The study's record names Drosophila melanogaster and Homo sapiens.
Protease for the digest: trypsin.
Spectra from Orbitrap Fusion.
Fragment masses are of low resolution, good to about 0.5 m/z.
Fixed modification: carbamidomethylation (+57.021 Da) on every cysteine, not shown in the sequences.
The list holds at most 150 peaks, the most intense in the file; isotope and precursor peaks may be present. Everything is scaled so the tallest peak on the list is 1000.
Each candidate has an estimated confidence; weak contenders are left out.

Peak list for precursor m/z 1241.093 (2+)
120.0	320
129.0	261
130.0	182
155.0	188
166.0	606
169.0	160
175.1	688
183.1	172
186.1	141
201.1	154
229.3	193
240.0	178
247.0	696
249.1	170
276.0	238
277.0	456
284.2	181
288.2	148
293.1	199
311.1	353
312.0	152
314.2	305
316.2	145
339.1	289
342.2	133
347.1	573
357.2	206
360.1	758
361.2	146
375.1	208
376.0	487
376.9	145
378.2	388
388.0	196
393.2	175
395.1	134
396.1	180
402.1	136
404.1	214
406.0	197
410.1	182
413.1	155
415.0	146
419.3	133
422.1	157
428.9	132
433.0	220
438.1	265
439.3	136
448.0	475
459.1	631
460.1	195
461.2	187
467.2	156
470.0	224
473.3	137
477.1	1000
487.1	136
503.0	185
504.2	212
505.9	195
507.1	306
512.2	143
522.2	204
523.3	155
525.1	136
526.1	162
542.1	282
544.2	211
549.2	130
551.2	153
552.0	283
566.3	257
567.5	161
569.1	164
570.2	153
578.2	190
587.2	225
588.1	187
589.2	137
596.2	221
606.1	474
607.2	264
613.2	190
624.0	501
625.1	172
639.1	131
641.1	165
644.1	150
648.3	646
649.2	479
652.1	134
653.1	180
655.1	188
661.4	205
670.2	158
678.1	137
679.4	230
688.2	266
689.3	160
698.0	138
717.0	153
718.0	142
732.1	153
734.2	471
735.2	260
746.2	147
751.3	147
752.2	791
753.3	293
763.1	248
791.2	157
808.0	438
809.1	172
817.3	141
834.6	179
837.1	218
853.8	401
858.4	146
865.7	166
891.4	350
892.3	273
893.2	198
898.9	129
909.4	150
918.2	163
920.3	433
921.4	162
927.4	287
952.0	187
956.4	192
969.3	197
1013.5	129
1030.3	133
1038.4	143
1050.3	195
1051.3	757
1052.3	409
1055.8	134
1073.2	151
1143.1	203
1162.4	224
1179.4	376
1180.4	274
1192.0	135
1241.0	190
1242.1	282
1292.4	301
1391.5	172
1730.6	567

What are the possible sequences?
  VM[Oxidation]ETFQPAAVVLQCGADSLTGDR, 0.99

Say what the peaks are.
120.0  imm(F)
175.1  y1+
247.0  b2+
347.1  y3+
376.0  b3+
376.9  b3+ iso1
448.0  y4+
459.1  b4-H2O+
460.1  b4-H2O+ iso1
477.1  b4+
544.2  y5-NH3+
596.2  a5+
606.1  b5-H2O+
648.3  y6+
734.2  b6-H2O+
752.2  b6+
753.3  b6+ iso1
763.1  y7+
817.3  y8-NH3+ or y16++
891.4  y9+
920.3  b8+
921.4  b8+ iso1
1051.3  y10+
1052.3  y10+ iso1
1162.4  y11-NH3+
1179.4  y11+
1180.4  y11+ iso1
1292.4  y12+
1391.5  y13+

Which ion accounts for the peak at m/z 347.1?
The m/z 347.1 peak is y3+, meaning the last 3 residues (GDR), charge 1+.

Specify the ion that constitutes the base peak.
The ion observed at m/z 477.1 is b4+. It represents the first 4 residues (VMET), charge 1+.

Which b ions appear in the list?
b2, b3, b4, b6 and b8.

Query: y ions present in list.
y1, y3, y4, y6, y7, y9, y10, y11, y12 and y13.